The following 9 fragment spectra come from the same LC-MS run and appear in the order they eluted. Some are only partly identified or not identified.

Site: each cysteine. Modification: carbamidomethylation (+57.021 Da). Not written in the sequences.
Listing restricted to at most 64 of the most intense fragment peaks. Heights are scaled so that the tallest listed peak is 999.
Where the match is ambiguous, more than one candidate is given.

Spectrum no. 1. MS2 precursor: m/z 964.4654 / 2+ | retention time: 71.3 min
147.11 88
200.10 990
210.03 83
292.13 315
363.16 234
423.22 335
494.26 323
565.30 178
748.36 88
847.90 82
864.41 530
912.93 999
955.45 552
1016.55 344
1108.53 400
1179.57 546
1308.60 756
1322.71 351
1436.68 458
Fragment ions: 147.11 -> y1; 200.10 -> b2; 292.13 -> internal-QY; 363.16 -> b3; 423.22 -> y3; 494.26 -> y4; 565.30 -> y5; 748.36 -> b6; 864.41 -> y15 2+; 955.45 -> parent-NH3 2+; 1108.53 -> y10; 1179.57 -> y11; 1308.60 -> y12; 1436.68 -> y13
Matches:
* AQYQKEASAEQQAAFEK isolated at M+1 - 99%
Mods: none; Backbone bonds with an ion: 10 of 16; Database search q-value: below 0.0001; Protein: SMc04008-like domain-containing protein (PP_4633, Q88E35); Measured neutral mass: 1926.916 Da (M+1 peak)

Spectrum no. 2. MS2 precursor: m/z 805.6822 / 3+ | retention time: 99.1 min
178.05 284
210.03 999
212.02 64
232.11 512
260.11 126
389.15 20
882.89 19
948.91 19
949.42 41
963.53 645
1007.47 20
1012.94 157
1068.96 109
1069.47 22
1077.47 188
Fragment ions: 232.11 -> a2; 260.11 -> b2; 389.15 -> b3; 882.89 -> y15-NH3 2+; 948.91 -> y16 2+; 1007.47 -> y8; 1012.94 -> y18 2+; 1068.96 -> y19-NH3 2+; 1077.47 -> y19 2+
Matches:
* CVEGADQSTYSHAHNFTFEGR isolated at M+2 - 60%
Measured neutral mass: 2414.025 Da (M+2 peak)

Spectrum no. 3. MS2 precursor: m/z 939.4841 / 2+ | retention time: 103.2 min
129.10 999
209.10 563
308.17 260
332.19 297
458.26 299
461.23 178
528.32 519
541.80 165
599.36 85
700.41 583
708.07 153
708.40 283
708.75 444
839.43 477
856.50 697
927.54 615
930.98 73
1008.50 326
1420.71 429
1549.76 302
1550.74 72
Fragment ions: 129.10 -> y1-H2O; 332.19 -> y3; 458.26 -> b4; 461.23 -> y4; 839.43 -> y15 2+; 930.98 -> parent-NH3 2+; 1008.50 -> y9; 1420.71 -> y13; 1549.76 -> y14
Matches:
* SLKEGQQVTFEAVQ(+0.98)GQK - 90%
Mods: deamidation on Q14; Backbone bonds with an ion: 6 of 16; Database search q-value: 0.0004; Protein: Cold-shock protein (BGP82_21520, A0A179QZD1); Measured neutral mass: 1876.954 Da

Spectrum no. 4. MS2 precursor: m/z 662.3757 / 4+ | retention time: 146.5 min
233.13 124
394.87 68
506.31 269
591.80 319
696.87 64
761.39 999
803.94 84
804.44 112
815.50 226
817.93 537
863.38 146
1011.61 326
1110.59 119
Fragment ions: 394.87 -> b10 3+; 506.31 -> y9 2+; 591.80 -> b10 2+; 696.87 -> b12 2+; 761.39 -> b13 2+; 815.50 -> y7; 817.93 -> b14 2+; 1011.61 -> y9
Matches:
* RGKDESRPQQPIELPVTNNLILK isolated at M+1 - 60%
Measured neutral mass: 2645.474 Da (M+1 peak)

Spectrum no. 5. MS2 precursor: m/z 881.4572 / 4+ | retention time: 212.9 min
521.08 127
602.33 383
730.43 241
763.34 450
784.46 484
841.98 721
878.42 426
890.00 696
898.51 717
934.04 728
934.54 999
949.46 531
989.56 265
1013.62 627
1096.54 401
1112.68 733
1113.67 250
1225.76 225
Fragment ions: 602.33 -> y5; 730.43 -> y6; 763.34 -> b14 2+; 784.46 -> y15 2+; 841.98 -> y16 2+; 878.42 -> b8; 890.00 -> y17-NH3 2+; 898.51 -> y17 2+; 934.04 -> y18 2+; 934.54 -> y18 2+ isotope; 949.46 -> b9; 989.56 -> y19-NH3 2+; 1013.62 -> y9; 1096.54 -> b10; 1112.68 -> y10; 1225.76 -> y11
Matches:
* IQAEHGIEAFEDNAQAIDGADVIVLAVKPQVMK isolated at M+3 - 45%
* IQAEHGIEAFEDNAQ(+0.98)AIDGADVIVLAVKPQVMK isolated at M+2 - 20%
* IQAEHGIEAFEDN(+0.98)AQAIDGADVIVLAVKPQVMK isolated at M+2 - 20%
The 1 Da shift has two readings: isotope or deamidation.
Protein: Pyrroline-5-carboxylate reductase (proI, Q88CT5); Measured neutral mass: 3521.800 Da (M+3 peak)

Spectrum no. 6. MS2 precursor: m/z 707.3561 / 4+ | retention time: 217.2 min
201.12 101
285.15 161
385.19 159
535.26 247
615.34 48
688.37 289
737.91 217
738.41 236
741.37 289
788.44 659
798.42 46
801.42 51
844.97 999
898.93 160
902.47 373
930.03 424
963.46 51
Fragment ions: 201.12 -> b2; 615.34 -> b6; 741.37 -> y13 2+; 898.93 -> y16 2+; 963.46 -> y17 2+
Matches:
* VTLVSDTALEDSLAESLKFEGQTESR isolated at M+1 - 60%
Measured neutral mass: 2825.395 Da (M+1 peak)

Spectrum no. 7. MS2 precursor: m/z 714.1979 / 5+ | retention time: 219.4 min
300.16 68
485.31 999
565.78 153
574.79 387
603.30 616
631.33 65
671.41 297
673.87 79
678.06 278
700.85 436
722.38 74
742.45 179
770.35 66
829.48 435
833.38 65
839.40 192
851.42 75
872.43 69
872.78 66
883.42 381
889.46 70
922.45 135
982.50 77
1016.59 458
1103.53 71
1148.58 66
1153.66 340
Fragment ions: 300.16 -> internal-ELG; 485.31 -> y4; 565.78 -> b11-H2O 2+; 574.79 -> b11 2+; 631.33 -> b12 2+; 671.41 -> y6; 678.06 -> y19 3+; 742.45 -> y7; 829.48 -> y8; 833.38 -> b8-NH3; 872.43 -> b17-NH3 2+; 1016.59 -> y19 2+; 1148.58 -> b11; 1153.66 -> y11
Matches:
* QVGDHLAELGQLATTPEANIIKLPNISASVPQLK isolated at M+1 - 60%
Measured neutral mass: 3565.953 Da (M+1 peak)

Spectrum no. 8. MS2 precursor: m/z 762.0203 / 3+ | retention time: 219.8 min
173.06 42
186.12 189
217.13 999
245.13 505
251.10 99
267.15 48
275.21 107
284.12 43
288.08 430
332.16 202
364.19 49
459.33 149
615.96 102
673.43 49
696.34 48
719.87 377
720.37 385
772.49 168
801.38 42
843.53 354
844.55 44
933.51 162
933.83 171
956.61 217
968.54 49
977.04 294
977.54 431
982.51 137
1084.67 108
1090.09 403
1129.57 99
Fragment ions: 173.06 -> b2; 288.08 -> b3; 719.87 -> y12 2+; 720.37 -> y12 2+ isotope; 968.54 -> y8
Matches:
* DGDFFFDPNMQLTDHLELK isolated at M+2 - 60%
Measured neutral mass: 2283.039 Da (M+2 peak)

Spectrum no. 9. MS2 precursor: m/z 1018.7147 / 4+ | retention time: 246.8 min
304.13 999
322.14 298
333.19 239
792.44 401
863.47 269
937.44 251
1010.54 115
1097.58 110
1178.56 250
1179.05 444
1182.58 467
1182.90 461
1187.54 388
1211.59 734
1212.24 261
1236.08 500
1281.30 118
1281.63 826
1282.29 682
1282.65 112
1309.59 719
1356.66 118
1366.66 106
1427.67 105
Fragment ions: 333.19 -> y2; 792.44 -> y6; 863.47 -> y7; 1010.54 -> y8; 1097.58 -> y9; 1356.66 -> y12; 1427.67 -> y13
Matches:
* GGHDLTGYEDGTENPTDEEAVQAAIAADGSSFAAFQLWK isolated at M+3 - 45%
* GGHDLTGYEDGTEN(+0.98)PTDEEAVQAAIAADGSSFAAFQLWK isolated at M+2 - 5%
The 1 Da shift has two readings: isotope or deamidation.
Measured neutral mass: 4070.830 Da (M+3 peak)

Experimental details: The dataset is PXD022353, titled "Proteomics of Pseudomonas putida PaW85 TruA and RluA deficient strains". Biological source: Pseudomonas putida KT2440. Conditions of this sample: strain: PaW85 (KT2440 isogenic); material: whole cells; genotype: truA deletion; medium: M9 glucose + casamino acids; time: mid-log phase. Cleaved with trypsin. Spectrometer: LTQ Orbitrap XL.